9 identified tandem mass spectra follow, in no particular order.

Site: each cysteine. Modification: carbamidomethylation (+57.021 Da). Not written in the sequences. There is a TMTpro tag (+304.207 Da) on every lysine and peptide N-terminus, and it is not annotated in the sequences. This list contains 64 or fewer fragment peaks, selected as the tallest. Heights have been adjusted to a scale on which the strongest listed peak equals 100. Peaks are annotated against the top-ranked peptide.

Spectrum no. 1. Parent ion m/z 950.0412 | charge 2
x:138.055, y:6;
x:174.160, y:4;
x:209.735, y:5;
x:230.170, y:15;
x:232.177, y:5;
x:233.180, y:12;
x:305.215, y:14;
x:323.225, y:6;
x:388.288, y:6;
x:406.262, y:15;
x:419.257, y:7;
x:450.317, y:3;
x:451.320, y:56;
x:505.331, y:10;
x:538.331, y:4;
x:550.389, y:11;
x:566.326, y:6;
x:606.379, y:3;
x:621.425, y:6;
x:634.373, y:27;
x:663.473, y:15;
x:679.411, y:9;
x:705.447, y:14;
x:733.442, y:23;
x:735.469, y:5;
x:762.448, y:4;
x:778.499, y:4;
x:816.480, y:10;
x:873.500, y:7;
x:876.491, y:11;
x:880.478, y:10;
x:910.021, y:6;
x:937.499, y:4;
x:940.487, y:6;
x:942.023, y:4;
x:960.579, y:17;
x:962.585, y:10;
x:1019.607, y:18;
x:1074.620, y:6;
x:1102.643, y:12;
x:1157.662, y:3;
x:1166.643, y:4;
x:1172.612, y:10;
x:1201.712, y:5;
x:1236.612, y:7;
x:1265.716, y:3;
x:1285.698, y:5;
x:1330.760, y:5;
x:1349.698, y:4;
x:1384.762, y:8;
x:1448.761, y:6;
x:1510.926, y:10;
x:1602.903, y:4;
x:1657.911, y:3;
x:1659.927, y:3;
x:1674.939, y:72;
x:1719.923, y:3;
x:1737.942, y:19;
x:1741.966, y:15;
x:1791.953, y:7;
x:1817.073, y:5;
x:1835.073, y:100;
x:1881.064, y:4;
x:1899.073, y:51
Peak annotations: 451.320: y1 +K, 550.389: y2 +V, 663.473: y3 +L, 778.499: y4 +D, 962.585: y6 +PS, 1019.607: y7 +G, 1166.643: y8 +M(ox), 1265.716: y9 +V, 406.262: b1 +T, 505.331: b2 +V, 634.373: b3 +E, 733.442: b4 +V, 880.478: b5 +M(ox), 937.499: b6 +G, 1236.612: b9 +PSD, 1349.698: b10 +L, 1448.761: b11 +V, 1102.643: y8-CH4SO, 1201.712: y9-CH4SO, 1330.760: y10-CH4SO, 816.480: b5-CH4SO, 873.500: b6-CH4SO, 1172.612: b9-CH4SO, 1285.698: b10-CH4SO, 1384.762: b11-CH4SO, 606.379: a3, 705.447: a4, 1899.073: p, 305.215: tag ion
Sequence: TVEVM(ox)GPSDLVK
Confidence: 0.99
Modified residues: oxidation on M5; Explained intensity: 48%; Organism: Python bivittatus; Residues whose order the peaks leave open: P7-S8

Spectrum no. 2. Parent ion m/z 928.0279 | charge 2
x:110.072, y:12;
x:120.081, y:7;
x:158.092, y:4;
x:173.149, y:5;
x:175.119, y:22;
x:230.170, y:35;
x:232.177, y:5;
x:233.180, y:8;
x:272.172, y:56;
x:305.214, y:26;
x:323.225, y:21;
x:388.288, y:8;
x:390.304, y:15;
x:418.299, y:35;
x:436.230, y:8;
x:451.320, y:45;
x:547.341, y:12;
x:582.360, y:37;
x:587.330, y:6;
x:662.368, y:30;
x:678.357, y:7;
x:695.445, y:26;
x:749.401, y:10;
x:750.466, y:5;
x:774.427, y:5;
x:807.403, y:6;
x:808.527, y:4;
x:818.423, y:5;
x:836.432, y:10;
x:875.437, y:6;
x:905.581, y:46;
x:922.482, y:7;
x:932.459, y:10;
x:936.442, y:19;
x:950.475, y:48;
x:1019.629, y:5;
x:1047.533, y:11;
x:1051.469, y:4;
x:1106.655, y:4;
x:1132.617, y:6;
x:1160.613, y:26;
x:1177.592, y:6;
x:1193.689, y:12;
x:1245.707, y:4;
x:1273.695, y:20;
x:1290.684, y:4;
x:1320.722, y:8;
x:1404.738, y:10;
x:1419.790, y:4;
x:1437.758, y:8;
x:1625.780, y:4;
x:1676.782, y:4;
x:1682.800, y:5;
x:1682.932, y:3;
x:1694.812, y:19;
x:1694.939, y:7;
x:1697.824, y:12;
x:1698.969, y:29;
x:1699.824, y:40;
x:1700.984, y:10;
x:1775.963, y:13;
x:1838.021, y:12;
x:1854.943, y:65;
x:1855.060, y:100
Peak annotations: 451.320: y1 +K, 582.360: y2 +M, 695.445: y3 +L, 808.527: y4 +L, 905.581: y5 +P, 1019.629: y6 +N, 1106.655: y7 +S, 1193.689: y8 +S, 1437.758: y10 +ED, 418.299: b1 +I, 547.341: b2 +E, 662.368: b3 +D, 749.401: b4 +S, 836.432: b5 +S, 950.475: b6 +N, 1047.533: b7 +P, 1160.613: b8 +L, 1273.695: b9 +L, 1404.738: b10 +M, 818.423: b5-H2O, 932.459: b6-H2O, 390.304: a1, 922.482: a6, 1132.617: a8, 1245.707: a9, 1855.060: p, 305.214: tag ion
Sequence: IEDSSNPLLMK
Confidence: 0.99
Modified residues: only the fixed ones; Explained intensity: 54%; Organism: Python bivittatus; Residues whose order the peaks leave open: none

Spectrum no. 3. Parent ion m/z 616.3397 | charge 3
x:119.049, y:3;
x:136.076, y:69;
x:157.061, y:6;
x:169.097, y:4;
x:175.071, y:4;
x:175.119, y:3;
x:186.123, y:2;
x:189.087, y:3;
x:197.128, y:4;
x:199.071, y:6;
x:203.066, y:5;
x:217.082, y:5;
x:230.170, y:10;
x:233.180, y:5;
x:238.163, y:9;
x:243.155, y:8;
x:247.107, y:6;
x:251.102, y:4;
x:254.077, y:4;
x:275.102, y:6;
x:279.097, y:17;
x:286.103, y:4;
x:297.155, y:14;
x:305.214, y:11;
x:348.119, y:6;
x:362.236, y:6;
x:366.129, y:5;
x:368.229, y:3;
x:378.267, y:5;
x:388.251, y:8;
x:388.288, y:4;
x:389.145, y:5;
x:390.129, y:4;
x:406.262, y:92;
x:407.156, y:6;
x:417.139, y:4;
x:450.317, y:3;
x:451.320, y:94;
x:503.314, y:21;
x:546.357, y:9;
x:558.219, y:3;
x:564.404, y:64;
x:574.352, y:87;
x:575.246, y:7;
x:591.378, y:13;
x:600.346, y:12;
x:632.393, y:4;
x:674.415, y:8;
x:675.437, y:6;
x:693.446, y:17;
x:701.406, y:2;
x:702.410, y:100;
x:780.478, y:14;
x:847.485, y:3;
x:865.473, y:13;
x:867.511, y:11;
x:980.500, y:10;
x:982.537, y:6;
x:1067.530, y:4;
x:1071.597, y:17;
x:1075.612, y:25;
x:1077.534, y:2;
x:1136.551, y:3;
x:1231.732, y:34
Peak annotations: 451.320: y1 +K, 564.404: y2 +L, 693.446: y3 +E, 780.478: y4 +S, 867.511: y5 +S, 982.537: y6 +D, 406.262: b1 +T, 503.314: b2 +P, 574.352: b3 +A, 702.410: b4 +Q, 865.473: b5 +Y, 980.500: b6 +D, 1067.530: b7 +S, 675.437: y3-H2O, 1136.551: b8-H2O, 378.267: a1, 546.357: a3, 674.415: a4, 157.061: internal SS-H2O, 169.097: internal PA, 175.071: internal SS, 189.087: internal SE-CO, 199.071: internal SE-H2O, 203.066: internal DS, 217.082: internal SE, 251.102: internal YD-CO, 279.097: internal YD, 297.155: internal PAQ, 348.119: internal YDS-H2O, 366.129: internal YDS, 407.156: internal QYD, 575.246: internal PAQYD, 136.076: imm(Y), 305.214: tag ion
Sequence: TPAQYDSSELK
Confidence: 0.99
Modified residues: only the fixed ones; Explained intensity: 77%; Organism: Python bivittatus; Residues whose order the peaks leave open: none

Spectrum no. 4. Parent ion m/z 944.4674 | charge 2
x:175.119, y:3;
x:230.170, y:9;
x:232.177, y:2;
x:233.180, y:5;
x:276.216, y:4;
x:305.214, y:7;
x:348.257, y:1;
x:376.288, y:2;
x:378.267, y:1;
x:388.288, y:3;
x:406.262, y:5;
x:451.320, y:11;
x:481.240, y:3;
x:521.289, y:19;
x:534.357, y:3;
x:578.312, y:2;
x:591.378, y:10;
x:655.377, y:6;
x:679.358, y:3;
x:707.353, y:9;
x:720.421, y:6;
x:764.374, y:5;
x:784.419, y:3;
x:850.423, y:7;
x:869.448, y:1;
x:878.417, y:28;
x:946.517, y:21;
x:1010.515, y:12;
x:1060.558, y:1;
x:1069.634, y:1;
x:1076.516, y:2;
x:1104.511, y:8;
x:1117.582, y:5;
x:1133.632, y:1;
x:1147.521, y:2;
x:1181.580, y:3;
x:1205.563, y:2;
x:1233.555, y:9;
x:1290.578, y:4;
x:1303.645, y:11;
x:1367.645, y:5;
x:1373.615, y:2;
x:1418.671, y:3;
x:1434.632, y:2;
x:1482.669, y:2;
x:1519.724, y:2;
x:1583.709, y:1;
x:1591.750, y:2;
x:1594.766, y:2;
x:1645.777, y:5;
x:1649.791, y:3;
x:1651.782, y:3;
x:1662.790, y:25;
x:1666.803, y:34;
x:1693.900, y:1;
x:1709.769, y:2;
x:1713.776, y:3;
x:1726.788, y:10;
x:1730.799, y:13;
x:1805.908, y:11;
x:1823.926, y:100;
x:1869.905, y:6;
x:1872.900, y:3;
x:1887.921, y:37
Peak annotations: 451.320: y1 +K, 655.377: y3 +GM(ox), 784.419: y4 +E, 1010.515: y6 +PE, 1181.580: y8 +GN, 1367.645: y10 +GE, 1482.669: y11 +D, 406.262: b1 +T, 521.289: b2 +D, 578.312: b3 +G, 707.353: b4 +E, 764.374: b5 +G, 878.417: b6 +N, 1104.511: b8 +PE, 1233.555: b9 +E, 1290.578: b10 +G, 534.357: y2-CH4SO, 591.378: y3-CH4SO, 720.421: y4-CH4SO, 946.517: y6-CH4SO, 1060.558: y7-CH4SO, 1117.582: y8-CH4SO, 1303.645: y10-CH4SO, 1418.671: y11-CH4SO, 1373.615: b11-CH4SO, 378.267: a1, 679.358: a4, 850.423: a6, 1076.516: a8, 1205.563: a9, 1887.921: p, 305.214: tag ion
Sequence: TDGEGNPEEGM(ox)K
Confidence: 0.99
Modified residues: oxidation on M11; Explained intensity: 49%; Organism: Python bivittatus; Residues whose order the peaks leave open: P7-E8

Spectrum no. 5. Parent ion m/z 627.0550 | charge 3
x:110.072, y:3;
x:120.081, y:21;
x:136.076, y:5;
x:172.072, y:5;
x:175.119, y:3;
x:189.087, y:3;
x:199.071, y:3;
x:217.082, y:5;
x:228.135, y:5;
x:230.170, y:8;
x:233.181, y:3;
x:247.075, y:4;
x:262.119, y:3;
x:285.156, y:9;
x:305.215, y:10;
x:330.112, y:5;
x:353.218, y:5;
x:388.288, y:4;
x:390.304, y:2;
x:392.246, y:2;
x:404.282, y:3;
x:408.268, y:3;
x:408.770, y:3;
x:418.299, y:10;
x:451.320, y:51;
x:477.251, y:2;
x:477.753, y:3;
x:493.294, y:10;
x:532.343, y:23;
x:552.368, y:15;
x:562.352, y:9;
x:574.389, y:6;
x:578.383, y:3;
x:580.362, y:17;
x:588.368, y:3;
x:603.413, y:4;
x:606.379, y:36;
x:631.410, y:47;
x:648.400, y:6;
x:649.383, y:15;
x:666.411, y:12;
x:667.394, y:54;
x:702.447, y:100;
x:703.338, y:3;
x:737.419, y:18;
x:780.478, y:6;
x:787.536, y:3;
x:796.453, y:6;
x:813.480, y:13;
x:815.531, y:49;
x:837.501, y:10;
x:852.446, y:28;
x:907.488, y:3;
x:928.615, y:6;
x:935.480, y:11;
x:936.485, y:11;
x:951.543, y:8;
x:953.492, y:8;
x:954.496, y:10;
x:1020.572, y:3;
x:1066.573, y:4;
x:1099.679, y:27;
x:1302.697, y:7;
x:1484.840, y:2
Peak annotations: 451.320: y1 +K, 580.362: y2 +E, 667.394: y3 +S, 780.478: y4 +L, 837.501: y5 +G, 951.543: y6 +N, 418.299: b1 +I, 532.343: b2 +N, 631.410: b3 +V, 702.447: b4 +A, 815.531: b5 +I, 928.615: b6 +L, 1099.679: b8 +NG, 562.352: y2-H2O, 649.383: y3-H2O, 390.304: a1, 603.413: a3, 787.536: a5, 172.072: internal NG, 189.087: internal SE-CO, 199.071: internal SE-H2O, 217.082: internal SE, 228.135: internal LN, 285.156: internal NVA, 305.215: tag ion
Sequence: INVAILNGLSEK
Confidence: 0.99
Modified residues: only the fixed ones; Explained intensity: 62%; Organism: Python bivittatus; Residues whose order the peaks leave open: none

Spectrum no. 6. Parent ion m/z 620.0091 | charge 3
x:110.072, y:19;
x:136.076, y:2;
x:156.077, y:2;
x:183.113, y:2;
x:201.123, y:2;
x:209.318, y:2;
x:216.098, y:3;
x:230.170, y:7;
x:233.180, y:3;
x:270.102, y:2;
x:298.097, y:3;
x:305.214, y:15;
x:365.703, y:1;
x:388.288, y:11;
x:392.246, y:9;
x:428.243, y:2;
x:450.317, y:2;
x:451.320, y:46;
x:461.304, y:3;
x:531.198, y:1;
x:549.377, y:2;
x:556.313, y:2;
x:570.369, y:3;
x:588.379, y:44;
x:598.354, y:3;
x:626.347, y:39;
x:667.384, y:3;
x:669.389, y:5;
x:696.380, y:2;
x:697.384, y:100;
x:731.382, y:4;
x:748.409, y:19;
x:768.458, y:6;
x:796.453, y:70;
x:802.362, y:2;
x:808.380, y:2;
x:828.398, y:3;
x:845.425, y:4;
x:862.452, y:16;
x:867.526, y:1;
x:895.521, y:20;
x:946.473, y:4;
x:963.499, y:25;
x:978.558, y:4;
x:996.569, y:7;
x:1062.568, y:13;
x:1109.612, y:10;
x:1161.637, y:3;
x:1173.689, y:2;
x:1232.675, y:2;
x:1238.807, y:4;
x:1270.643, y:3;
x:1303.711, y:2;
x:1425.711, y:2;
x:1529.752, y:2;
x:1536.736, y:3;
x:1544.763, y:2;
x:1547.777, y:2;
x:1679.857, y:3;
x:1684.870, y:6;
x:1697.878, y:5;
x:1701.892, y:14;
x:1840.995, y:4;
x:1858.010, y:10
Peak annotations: 451.320: y1 +K, 588.379: y2 +H, 748.409: y3 +C, 862.452: y4 +N, 963.499: y5 +T, 1062.568: y6 +V, 1161.637: y7 +V, 1232.675: y8 +A, 1303.711: y9 +A, 392.246: b1 +S, 626.347: b3 +YA, 697.384: b4 +A, 796.453: b5 +V, 895.521: b6 +V, 996.569: b7 +T, 1270.643: b9 +NC, 570.369: y2-H2O, 731.382: y3-NH3, 845.425: y4-NH3, 946.473: y5-NH3, 978.558: b7-H2O, 598.354: a3, 669.389: a4, 768.458: a5, 867.526: a6, 1858.010: p, 183.113: internal VT-H2O, 201.123: internal VT, 216.098: internal TN, 270.102: internal CH-CO, 298.097: internal CH, 110.072: imm(H), 136.076: imm(Y), 305.214: tag ion
Sequence: SYAAVVTNCHK
Confidence: 0.99
Modified residues: only the fixed ones; Explained intensity: 82%; Organism: Python bivittatus; Residues whose order the peaks leave open: none

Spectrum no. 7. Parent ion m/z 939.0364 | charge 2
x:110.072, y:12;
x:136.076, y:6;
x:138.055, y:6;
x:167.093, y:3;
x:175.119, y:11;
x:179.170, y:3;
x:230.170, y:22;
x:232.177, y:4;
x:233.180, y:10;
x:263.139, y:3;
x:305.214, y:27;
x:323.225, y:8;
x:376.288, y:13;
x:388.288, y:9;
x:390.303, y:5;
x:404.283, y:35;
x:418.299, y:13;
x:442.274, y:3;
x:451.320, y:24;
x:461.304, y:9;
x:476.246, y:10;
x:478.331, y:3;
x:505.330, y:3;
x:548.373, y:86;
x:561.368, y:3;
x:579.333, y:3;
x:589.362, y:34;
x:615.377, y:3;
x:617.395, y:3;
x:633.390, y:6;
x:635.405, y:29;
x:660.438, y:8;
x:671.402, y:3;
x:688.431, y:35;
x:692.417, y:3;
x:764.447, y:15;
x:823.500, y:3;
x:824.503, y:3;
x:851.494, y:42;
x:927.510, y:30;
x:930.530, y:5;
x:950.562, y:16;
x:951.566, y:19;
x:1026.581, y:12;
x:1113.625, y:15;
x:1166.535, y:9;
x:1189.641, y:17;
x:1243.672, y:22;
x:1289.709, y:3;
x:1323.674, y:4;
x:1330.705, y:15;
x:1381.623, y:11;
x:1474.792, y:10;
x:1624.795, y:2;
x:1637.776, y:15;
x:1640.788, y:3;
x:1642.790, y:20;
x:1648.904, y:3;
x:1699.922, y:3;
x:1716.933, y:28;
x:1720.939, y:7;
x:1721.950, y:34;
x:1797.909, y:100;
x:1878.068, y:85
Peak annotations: 451.320: y1 +K, 548.373: y2 +P, 635.405: y3 +S, 764.447: y4 +E, 927.510: y5 +Y, 1026.581: y6 +V, 1189.641: y7 +Y, 404.283: b1 +V, 461.304: b2 +G, 589.362: b3 +Q, 688.431: b4 +V, 851.494: b5 +Y, 950.562: b6 +V, 1113.625: b7 +Y, 617.395: y3-H2O, 671.402: b4-NH3, 376.288: a1, 561.368: a3, 660.438: a4, 823.500: a5, 930.530: p-NH3 2+, 263.139: internal VY, 136.076: imm(Y), 305.214: tag ion, 951.566: b6 M+1
Sequence: VGQVYVYESPK
Confidence: 0.99
Modified residues: only the fixed ones; Explained intensity: 49%; Organism: Python bivittatus; Residues whose order the peaks leave open: none

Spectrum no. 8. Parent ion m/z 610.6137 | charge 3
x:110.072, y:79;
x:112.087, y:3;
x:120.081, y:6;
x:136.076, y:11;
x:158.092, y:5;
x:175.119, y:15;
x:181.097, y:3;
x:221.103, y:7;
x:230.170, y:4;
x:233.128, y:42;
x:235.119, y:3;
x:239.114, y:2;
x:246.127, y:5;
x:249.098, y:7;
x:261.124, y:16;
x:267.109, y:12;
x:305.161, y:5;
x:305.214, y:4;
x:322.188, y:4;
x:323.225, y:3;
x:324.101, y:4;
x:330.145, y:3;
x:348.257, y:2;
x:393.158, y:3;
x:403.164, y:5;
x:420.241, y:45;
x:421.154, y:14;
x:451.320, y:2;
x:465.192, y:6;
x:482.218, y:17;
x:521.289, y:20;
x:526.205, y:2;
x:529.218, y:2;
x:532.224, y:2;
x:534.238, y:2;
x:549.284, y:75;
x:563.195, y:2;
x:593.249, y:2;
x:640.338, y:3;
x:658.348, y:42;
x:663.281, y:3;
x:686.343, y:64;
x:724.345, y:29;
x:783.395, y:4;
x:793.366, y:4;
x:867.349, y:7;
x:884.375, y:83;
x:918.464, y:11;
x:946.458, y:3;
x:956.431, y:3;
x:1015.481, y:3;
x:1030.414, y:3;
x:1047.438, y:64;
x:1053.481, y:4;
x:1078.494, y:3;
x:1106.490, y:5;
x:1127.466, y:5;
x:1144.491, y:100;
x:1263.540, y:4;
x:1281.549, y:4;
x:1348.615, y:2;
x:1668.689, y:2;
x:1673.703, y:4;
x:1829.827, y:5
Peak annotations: 175.119: y1 +R, 322.188: y2 +F, 482.218: y3 +C, 724.345: y5 +LE, 884.375: y6 +C, 1047.438: y7 +Y, 1144.491: y8 +P, 1281.549: y9 +H, 420.241: b1 +D, 549.284: b2 +E, 686.343: b3 +H, 783.395: b4 +P, 946.458: b5 +Y, 1106.490: b6 +C, 1348.615: b8 +LE, 158.092: y1-NH3, 305.161: y2-NH3, 465.192: y3-NH3, 593.249: y4-H2O, 867.349: y6-NH3, 1030.414: y7-NH3, 1127.466: y8-NH3, 1263.540: y9-H2O, 521.289: a2, 658.348: a3, 918.464: a5, 1078.494: a6, 1829.827: p, 233.128: internal PY-CO, 235.119: internal HP, 239.114: internal EH-CO, 249.098: internal EH-H2O, 261.124: internal PY, 267.109: internal EH, 324.101: internal YC, 403.164: internal CLE, 421.154: internal PYC, 534.238: internal PYCL, 563.195: internal CLEC, 663.281: internal PYCLE, 110.072: imm(H), 112.087: imm(R-NH3), 120.081: imm(F), 136.076: imm(Y), 305.214: tag ion
Sequence: DEHPYCLECFR
Confidence: 0.99
Modified residues: only the fixed ones; Explained intensity: 93%; Organism: Python bivittatus; Residues whose order the peaks leave open: L7-E8

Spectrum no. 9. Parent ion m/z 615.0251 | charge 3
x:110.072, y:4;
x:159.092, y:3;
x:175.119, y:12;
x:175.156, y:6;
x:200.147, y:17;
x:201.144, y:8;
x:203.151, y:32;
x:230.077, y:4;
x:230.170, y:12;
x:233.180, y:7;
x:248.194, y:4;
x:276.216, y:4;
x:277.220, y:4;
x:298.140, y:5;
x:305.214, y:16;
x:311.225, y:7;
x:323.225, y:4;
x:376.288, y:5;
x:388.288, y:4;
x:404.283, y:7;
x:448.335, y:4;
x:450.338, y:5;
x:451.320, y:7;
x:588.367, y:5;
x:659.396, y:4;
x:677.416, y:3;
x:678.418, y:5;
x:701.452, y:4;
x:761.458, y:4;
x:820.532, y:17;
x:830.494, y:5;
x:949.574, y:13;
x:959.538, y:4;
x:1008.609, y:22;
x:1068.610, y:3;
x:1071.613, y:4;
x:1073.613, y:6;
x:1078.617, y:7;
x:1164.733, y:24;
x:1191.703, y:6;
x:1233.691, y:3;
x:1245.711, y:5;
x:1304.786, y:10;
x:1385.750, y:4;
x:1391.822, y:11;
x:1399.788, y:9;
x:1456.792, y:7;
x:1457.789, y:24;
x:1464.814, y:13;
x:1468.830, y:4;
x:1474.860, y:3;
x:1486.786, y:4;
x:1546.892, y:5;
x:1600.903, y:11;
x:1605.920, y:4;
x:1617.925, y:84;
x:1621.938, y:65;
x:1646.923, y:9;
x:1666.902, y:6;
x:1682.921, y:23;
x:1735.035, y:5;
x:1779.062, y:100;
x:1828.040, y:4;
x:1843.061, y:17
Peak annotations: 175.119: y1 +R, 820.532: y5, 949.574: y6 +E, 1078.617: y7 +E, 1191.703: y8 +I, 1304.786: y9 +L, 1391.822: y10 +S, 588.367: b3-CH4SO, 701.452: b4-CH4SO, 830.494: b5-CH4SO, 959.538: b6-CH4SO, 1843.061: p, 305.214: tag ion
Sequence: M(ox)SLIEEGGVKR
Confidence: 0.90
Modified residues: oxidation on M1; Explained intensity: 17%; Organism: Python bivittatus; Residues whose order the peaks leave open: G7-K10

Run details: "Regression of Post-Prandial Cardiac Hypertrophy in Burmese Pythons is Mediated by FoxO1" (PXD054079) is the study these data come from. The sample was sourced from Python bivittatus. Ventricle lysed in SDS buffer, reduced/alkylated, SP3 digestion with Lys-C/trypsin, TMTpro 16-plex labelling, high-pH reversed-phase fractionation into 12 fractions, nano C18 LC on Q Exactive HF-X, HCD MS2 data-dependent top-15. The sample was digested using trypsin. Spectra were acquired on Q Exactive HF-X. Note that fragments of known charge are reported as if singly charged.